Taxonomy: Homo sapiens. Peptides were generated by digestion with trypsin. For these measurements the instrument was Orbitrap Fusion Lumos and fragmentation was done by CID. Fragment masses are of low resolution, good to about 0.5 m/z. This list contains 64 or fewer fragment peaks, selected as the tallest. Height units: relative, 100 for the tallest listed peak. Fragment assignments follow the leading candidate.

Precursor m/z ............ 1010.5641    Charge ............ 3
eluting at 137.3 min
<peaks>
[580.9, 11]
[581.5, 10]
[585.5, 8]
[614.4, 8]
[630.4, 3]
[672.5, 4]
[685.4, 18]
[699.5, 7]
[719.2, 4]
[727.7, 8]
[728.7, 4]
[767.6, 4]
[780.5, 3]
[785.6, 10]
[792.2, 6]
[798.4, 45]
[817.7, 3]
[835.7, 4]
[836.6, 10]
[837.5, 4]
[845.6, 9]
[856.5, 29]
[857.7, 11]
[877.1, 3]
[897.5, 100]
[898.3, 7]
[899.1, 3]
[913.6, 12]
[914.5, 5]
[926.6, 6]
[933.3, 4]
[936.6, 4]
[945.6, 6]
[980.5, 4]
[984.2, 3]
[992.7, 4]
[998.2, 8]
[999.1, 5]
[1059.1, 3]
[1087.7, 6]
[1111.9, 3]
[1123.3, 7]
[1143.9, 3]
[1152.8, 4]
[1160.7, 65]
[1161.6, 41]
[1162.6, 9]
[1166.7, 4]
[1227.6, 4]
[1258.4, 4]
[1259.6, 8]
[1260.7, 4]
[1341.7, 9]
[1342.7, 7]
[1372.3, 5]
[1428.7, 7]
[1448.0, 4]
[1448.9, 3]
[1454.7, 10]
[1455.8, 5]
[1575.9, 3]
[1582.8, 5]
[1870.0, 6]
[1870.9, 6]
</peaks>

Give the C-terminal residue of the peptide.
Arginine, R.

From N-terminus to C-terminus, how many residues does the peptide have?
The peptide is 26 residues long.

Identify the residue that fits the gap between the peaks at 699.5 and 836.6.
A gap of 137.1 fits histidine (H), residue mass 137.1.

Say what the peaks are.
| m/z | ion |
|---|---|
| 699.5 | y6 |
| 836.6 | y7 |
| 1160.7 | y10 |
| 580.9 | y10²⁺ |
| 1259.6 | y11 |
| 630.4 | y11²⁺ |
| 1448.0 | y13 |
| 1575.9 | y14 |
| 1059.1 | y19²⁺ |
| 1087.7 | y20²⁺ |
| 1123.3 | y21²⁺ |
| 585.5 | b3 |
| 672.5 | b4 |
| 785.6 | b5 |
| 856.5 | b6 |
| 913.6 | b7 |
| 1341.7 | b11 |
| 1454.7 | b12 |
| 1582.8 | b13 |
| 792.2 | b13²⁺ |
| 835.7 | b14²⁺ |
| 1870.0 | b16 |
| 984.2 | b17²⁺ |
| 1258.4 | b22²⁺ |
| 767.6 | b5-H2O |
| 992.7 | b8-H2O |
| 877.1 | b15-H2O²⁺ |
| 926.6 | b16-H2O²⁺ |
| 837.5 | y7 13C |
| 857.7 | b6 13C |
| 914.5 | b7 13C |
| 1161.6 | y10 13C |
| 1260.7 | y11 13C |
| 1342.7 | b11 13C |
| 1448.9 | y13 13C |
| 1455.8 | b12 13C |
| 1870.9 | b16 13C |

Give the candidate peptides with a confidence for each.
[TMT6plex]-ELISLAGPTDDIQSTVPQVHALNILR [very high, 99%]

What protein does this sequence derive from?
tRNA (32-2'-O)-methyltransferase regulator THADA (THADA, Q6YHU6), residues 1190 to 1215.

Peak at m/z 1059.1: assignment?
It is y19²⁺ at m/z 1059.1: the last 19 residues (PTDDIQSTVPQVHALNILR), charge 2+.

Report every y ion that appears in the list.
y6, y7, y10, y11, y13, y14, y19, y20 and y21.